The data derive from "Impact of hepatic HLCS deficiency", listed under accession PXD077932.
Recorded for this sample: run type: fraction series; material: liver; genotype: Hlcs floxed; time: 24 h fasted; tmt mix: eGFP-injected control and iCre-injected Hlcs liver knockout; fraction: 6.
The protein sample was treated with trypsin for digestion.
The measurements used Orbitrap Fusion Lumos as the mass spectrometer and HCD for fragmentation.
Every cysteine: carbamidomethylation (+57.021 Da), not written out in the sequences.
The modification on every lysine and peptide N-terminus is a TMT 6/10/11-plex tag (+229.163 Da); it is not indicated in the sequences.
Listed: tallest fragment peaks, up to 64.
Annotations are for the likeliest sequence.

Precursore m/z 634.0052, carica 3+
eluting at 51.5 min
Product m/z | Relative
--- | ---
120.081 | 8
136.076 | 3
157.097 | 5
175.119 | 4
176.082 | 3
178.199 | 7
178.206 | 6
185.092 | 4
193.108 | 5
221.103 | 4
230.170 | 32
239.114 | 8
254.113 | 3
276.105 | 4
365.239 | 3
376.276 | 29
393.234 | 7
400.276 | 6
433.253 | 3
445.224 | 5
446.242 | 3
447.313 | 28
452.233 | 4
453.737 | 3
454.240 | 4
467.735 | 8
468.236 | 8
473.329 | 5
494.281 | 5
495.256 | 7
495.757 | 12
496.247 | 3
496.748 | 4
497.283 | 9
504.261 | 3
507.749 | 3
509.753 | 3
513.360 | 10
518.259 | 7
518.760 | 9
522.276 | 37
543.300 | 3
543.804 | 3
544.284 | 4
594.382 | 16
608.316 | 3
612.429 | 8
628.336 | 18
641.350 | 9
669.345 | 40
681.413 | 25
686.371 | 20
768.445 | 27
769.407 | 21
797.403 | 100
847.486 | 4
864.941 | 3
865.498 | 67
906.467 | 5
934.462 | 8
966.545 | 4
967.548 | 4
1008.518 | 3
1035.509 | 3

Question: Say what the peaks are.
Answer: 376.276 is y1+ | 447.313 is y2+ | 594.382 is y3+ | 681.413 is y4+ | 768.445 is y5+ | 865.498 is y6+ | 433.253 is y6++ | 966.545 is y7+ | 393.234 is b1+ | 522.276 is b2+ | 669.345 is b3+ | 797.403 is b4+ | 934.462 is b5+ | 467.735 is b5++ | 1035.509 is b6+ | 518.259 is b6++ | 847.486 is y6-H2O+ | 543.300 is y8-H2O++ | 504.261 is b2-H2O+ | 365.239 is a1+ | 494.281 is a2+ | 641.350 is a3+ | 769.407 is a4+ | 906.467 is a5+ | 628.336 is parent-NH3+++ | 157.097 is int. PS-CO | 185.092 is int. PS | 221.103 is int. HT-H2O | 239.114 is int. HT | 120.081 is imm. F | 136.076 is imm. Y | 230.170 is intact tag | 468.236 is b5++ iso1 | 518.760 is b6++ iso1 | 543.804 is y8-H2O++ iso1 | 967.548 is y7+ iso1

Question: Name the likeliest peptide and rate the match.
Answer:
  YEFQHTPSSFAK (99%)

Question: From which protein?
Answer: Carboxylesterase 3A (Ces3a, Q63880), residues 439 to 450 (shared; other genes: 1).

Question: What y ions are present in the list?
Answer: y1, y2, y3, y4, y5, y6 and y7.

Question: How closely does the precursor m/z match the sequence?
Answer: The calculated m/z equals 634.0050; accordingly, the error equals +0.3 ppm.

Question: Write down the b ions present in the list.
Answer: b1, b2, b3, b4, b5 and b6.